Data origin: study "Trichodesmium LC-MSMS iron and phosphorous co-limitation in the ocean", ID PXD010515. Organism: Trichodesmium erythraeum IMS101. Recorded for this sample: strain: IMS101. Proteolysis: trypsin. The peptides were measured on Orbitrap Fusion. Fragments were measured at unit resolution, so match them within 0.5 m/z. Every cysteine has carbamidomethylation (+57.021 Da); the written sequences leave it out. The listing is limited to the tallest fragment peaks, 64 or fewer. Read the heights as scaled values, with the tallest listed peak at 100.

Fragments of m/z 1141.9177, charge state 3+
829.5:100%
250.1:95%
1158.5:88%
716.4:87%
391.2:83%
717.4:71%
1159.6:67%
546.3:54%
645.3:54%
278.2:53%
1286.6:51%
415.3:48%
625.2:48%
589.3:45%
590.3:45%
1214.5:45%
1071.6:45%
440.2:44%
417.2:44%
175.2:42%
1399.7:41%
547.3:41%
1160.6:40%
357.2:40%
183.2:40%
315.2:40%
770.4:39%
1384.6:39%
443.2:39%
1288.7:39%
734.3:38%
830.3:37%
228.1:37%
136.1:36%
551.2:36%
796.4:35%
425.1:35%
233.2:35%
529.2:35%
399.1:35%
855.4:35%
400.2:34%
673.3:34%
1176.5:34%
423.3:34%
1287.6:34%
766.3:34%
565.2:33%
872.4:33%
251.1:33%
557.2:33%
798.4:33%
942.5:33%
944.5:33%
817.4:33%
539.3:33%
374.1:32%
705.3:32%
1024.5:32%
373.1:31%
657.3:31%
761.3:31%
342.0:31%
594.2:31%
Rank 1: NYLQASQELTNNIYSGLDLQSEILAVENKR
P(correct): 99%
Lower-ranked matches: -
Molecular formula: C148H239N41O52; Precursor error: -0.1 ppm; Intensity explained: 39%; Bonds covered: 14 of 29; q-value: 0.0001; Neutral mass: 3422.731 Da; Residues whose order the peaks leave open: N1-Y2, Q4-N12, I13-D18, N28-K29
What each peak is:
* 136.1 = Imm-Y
* 175.2 = y1
* 250.1 = a2
* 278.2 = b2
* 391.2 = b3
* 417.2 = y3
* 546.3 = y4
* 645.3 = y5
* 716.4 = y6
* 829.5 = y7
* 830.3 = y7 iso1
* 942.5 = y8
* 1024.5 = y18^2+
* 1071.6 = y9
* 1158.5 = y10
* 1159.6 = y10 iso1
* 1286.6 = y11
* 1287.6 = y11 iso1
* 1399.7 = y12